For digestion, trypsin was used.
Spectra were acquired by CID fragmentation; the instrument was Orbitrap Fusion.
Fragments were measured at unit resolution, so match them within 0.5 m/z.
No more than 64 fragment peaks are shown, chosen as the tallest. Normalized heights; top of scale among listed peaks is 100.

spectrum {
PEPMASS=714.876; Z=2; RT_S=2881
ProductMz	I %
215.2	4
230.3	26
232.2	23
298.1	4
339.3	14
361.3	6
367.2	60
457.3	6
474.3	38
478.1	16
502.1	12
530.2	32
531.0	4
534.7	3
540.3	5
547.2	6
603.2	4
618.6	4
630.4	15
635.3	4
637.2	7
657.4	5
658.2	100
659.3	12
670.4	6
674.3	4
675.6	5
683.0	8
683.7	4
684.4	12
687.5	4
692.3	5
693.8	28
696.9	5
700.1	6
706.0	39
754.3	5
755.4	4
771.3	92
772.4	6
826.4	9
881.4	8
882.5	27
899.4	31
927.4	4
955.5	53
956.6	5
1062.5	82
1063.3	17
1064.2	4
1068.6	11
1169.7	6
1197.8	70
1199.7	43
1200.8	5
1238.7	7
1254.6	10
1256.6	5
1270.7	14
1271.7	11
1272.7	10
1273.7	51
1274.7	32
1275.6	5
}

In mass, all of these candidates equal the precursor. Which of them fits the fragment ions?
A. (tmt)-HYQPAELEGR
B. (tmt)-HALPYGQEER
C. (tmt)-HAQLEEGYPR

A

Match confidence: 99%
Peak annotations: 215.2: y2-NH3, 232.2: y2, 339.3: a1, 361.3: y3, 367.2: b1, 457.3: y4-NH3, 474.3: y4, 502.1: a2, 530.2: b2, 531.0: b2 M+1, 603.2: y5, 630.4: a3, 658.2: b3, 659.3: b3 M+1, 674.3: y6, 706.0: precursor-H2O++, 754.3: y7-NH3, 755.4: b4, 771.3: y7, 772.4: y7 M+1, 826.4: b5, 881.4: y8-H2O, 882.5: y8-NH3, 899.4: y8, 955.5: b6, 956.6: b6 M+1, 1062.5: y9, 1068.6: b7, 1254.6: b9